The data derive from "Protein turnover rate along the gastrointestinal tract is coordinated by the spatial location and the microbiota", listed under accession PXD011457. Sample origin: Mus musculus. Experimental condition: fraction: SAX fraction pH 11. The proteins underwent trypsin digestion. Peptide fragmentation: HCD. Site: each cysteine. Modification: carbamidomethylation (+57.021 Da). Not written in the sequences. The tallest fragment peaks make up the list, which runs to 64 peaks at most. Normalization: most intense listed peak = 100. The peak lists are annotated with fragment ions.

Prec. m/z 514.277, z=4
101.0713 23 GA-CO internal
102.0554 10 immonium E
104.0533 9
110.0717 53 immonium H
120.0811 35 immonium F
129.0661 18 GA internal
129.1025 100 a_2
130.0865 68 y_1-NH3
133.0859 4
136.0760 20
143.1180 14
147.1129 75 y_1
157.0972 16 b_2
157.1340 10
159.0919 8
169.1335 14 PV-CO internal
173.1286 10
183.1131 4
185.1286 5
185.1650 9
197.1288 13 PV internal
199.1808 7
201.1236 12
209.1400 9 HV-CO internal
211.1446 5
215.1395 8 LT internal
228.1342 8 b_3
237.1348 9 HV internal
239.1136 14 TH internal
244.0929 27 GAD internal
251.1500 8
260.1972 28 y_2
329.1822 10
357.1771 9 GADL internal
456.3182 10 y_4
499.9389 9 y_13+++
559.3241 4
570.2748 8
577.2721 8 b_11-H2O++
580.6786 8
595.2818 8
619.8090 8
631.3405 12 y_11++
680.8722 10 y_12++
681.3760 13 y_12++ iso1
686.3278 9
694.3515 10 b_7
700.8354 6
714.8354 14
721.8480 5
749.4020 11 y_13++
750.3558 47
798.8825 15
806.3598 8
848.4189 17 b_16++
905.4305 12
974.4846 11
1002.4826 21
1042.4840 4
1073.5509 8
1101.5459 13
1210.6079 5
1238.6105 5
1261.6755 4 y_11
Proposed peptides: {"VGADLTHVFCAREAAPVIK": "firm"}
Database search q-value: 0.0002
Protein: ATP-dependent (S)-NAD(P)H-hydrate dehydratase (Naxd, Q9CZ42)
Location: 95-113
Taxon: Mus musculus
Measured neutral mass: 2053.079 Da
Order taken from the database: V1-G2, D4-T6, F9-A15